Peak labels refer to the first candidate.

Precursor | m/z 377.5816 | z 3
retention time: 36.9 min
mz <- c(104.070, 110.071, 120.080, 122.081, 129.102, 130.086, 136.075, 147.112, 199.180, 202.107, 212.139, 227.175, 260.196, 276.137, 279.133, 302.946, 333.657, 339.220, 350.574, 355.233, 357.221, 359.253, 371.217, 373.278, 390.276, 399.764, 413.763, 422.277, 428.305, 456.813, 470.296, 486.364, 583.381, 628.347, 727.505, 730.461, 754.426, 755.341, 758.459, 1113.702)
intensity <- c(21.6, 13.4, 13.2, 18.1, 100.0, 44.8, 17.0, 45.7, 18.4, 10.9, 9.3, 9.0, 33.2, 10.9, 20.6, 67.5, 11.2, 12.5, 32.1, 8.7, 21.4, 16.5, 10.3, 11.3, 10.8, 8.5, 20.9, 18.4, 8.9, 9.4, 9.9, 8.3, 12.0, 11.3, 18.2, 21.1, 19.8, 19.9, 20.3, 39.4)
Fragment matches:
y1 +K	147.11
y2 +L	260.20
y3 +I	373.28
y4 +L	486.36
y6 +LQ	727.51
y7^2 +K	428.31
b2 +KM[Oxidation]	276.14
b6	758.46
y1-H2O	129.10
y1-NH3	130.09
b2-CH4SO	212.14
b5-NH3	628.35
b6-NH3^2	371.22
a6	730.46
internal-LQL	355.23
Peptide call: KM[Oxidation]KLQLILK [very high, 99%]
PTMs: oxidation on M2; Error: -2.4 ppm; Share of listed intensity explained: 43%; Bond coverage: 6 of 8; Protein match: Erythroid differentiation-related factor 1 (EDRF1, Q3B7T1); Residues: 683-691; Neutral mass: 1129.723 Da; Order not shown by the fragments: K1-M2, L4-Q5

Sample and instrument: The sample was obtained from Homo sapiens. Which protease was used? None; the peptides were measured undigested. Recorded on Orbitrap Fusion Lumos.